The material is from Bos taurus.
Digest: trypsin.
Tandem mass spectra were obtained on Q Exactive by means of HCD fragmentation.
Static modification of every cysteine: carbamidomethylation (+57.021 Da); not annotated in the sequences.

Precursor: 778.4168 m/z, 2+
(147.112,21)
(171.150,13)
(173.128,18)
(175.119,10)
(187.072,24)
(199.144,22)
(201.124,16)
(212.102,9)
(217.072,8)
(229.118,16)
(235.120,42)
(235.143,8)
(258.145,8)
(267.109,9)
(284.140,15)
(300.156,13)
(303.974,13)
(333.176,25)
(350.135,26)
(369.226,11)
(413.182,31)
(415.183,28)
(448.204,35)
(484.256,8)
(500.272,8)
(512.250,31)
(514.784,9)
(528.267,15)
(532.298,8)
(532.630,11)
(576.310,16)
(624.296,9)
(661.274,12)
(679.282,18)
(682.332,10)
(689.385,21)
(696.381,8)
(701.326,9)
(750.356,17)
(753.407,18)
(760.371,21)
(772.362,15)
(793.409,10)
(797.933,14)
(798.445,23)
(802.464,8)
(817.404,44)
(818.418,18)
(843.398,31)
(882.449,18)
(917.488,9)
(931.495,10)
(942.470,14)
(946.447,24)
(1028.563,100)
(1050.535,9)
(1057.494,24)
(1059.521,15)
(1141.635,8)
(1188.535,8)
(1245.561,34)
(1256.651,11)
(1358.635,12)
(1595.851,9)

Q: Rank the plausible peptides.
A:
#1 GELDLPLENLDLSK: 99%

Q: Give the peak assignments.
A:
ion	m/z
y1	147.112
b2	187.072
b3	300.156
b4	415.183
a5	500.272
y9^2	514.784
b5	528.267
y6	689.385
y7	818.418
y8	931.495
y9	1028.563
y10	1141.635

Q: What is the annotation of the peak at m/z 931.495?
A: The annotation at m/z 931.495 is y8, which stands for the last 8 residues (LENLDLSK), charge 1+.

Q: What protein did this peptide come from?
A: OTU domain-containing protein 4 (OTUD4, E1BN58), residues 886 to 899.

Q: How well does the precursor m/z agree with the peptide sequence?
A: The error is +3.2 ppm relative to the theoretical m/z of 778.4143.

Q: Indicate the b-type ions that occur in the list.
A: b2, b3, b4 and b5.